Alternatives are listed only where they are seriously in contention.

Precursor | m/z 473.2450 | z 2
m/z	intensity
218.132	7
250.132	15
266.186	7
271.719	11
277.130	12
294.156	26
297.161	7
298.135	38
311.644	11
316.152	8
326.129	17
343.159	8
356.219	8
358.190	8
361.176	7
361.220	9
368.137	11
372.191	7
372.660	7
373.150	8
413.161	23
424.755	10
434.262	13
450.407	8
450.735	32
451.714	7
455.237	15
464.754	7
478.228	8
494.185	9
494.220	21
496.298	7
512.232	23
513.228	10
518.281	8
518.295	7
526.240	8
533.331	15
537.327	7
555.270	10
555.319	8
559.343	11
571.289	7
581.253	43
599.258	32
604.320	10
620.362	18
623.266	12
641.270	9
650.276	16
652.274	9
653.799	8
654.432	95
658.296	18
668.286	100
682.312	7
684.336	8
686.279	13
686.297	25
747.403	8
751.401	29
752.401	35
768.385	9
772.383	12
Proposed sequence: (cam)-HMSVSSIK (confidence 0.75); alternatively H(cam)MSVSSIK (confidence 0.10)
Protein: Replication protein A 32 kDa subunit (RPA2, P15927)
Taxon: Homo sapiens
Neutral mass: 944.475 Da
Peaks accounted for under the best match: 298.135 = a2, 326.129 = b2, 361.176 = internal-SVSS, 413.161 = b3, 434.262 = y4, 494.220 = b4-H2O, 512.232 = b4, 533.331 = y5, 581.253 = b5-H2O, 599.258 = b5, 620.362 = y6, 658.296 = a6, 668.286 = b6-H2O, 686.297 = b6, 751.401 = y7

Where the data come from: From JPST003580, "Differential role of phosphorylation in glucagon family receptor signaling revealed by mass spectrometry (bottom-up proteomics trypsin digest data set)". Source organism: Homo sapiens. Experimental condition: strain: FreeStyle 293-F; material: cells; treatment: vehicle (DMSO); time: 10 min. The enzyme used for digestion was trypsin.